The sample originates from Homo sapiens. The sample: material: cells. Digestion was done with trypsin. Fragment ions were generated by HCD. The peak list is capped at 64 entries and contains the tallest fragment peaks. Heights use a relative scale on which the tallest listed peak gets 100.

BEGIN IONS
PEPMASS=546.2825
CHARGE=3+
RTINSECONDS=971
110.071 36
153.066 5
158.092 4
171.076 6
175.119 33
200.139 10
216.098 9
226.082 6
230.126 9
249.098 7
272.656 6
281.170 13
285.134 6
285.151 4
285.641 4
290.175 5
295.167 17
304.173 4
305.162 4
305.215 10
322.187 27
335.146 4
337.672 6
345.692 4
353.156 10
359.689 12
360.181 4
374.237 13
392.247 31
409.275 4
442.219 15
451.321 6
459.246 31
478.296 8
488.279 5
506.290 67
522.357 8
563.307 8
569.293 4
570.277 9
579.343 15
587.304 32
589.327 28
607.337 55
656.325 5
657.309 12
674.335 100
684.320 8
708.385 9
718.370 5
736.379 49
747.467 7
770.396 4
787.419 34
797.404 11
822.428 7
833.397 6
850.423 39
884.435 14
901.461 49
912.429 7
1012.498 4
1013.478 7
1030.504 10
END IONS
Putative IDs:
1. (tmtpro)-SNTENLSQHFR	0.99
Modifications: a TMTpro tag on the N-terminus
Protein match: LIM domain and actin-binding protein 1 (LIMA1, Q9UHB6)
Residues: 55-65
Species: Homo sapiens
Residues whose order the peaks leave open: none
Ions assigned: y(5)+ = 674.335, b(2)+ = 506.290, b(3)+ = 607.337, b(4)+ = 736.379, y(7)+ = 901.461, b(5)+ = 850.423, immonium H = 110.071, y(6)+ = 787.419, y(1)+ = 175.119, y(4)+ = 587.304, y(3)+ = 459.246, b(1)+ = 392.247, b(3)-H2O+ = 589.327, y(2)+ = 322.187, y(3)-NH3+ = 442.219, a(3)+ = 579.343, y(7)-NH3+ = 884.435, y(5)-NH3+ = 657.309, y(8)+ = 1030.504, intact tag = 305.215, internal SQH = 353.156, y(4)-NH3+ = 570.277, a(4)+ = 708.385, y(3)++ = 230.126, internal NT = 216.098, a(2)+ = 478.296, y(8)-NH3+ = 1013.478, a(5)+ = 822.428, internal HF = 285.134, y(5)++ = 337.672, b(5)-NH3+ = 833.397, y(5)-H2O+ = 656.325, b(2)-H2O+ = 488.279, b(4)-H2O+ = 718.370, y(2)-NH3+ = 305.162, internal SQH-H2O = 335.146, y(4)-H2O+ = 569.293, y(1)-NH3+ = 158.092, y(8)-H2O+ = 1012.498, y(6)-NH3+ = 770.396, y(4)-NH3++ = 285.641